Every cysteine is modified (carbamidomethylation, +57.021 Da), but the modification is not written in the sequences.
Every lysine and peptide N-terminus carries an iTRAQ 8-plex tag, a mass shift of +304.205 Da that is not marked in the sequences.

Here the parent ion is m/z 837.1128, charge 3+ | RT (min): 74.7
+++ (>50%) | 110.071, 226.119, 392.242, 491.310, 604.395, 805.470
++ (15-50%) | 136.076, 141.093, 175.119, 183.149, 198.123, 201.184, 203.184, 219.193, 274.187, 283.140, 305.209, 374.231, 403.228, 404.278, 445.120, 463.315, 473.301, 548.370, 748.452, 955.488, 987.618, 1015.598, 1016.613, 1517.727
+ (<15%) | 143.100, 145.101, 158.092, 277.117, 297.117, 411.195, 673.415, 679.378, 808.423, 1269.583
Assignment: SVLSGGPLPQGQEFELYEVR - 0.99
Modifications: only the fixed ones; Elemental formula: C106[13C]7H177N28[15N]O35; Calculated mass: 2508.3167 Da; Precursor mass error: -0.1 ppm; Explained intensity: 68%; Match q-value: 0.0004; From protein: Carbonic anhydrase-related protein (Ca8, Q5PPN4); Residues whose order the peaks leave open: S4-G5, P7-L8, P9-Q10, G11-E13, L16-Y17
Fragment assignments: immonium Y at 136.076, y(1)-17 at 158.092, y(1) at 175.119, internal PQ-28 at 198.123, internal PQ at 226.119, y(2) at 274.187, internal EF at 277.117, internal PQG at 283.140, cleaved tag at 305.209, b(1) at 392.242, y(3) at 403.228, internal PQGQ at 411.195, a(2) at 463.315, b(2)-18 at 473.301, b(2) at 491.310, b(3) at 604.395, b(4)-18 at 673.415, y(5) at 679.378, b(5) at 748.452, b(6) at 805.470, y(6) at 808.423, y(7) at 955.488, a(8) at 987.618, b(8) at 1015.598, b(8)+i at 1016.613, y(10) at 1269.583

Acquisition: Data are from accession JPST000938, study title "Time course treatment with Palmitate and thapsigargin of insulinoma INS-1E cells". Sample from Rattus rattus. Experimental condition: material: INS-1E insulinoma cells; strain: INS-1E. Protease: trypsin. Mass spectrometer LTQ Orbitrap Velos, fragmentation HCD.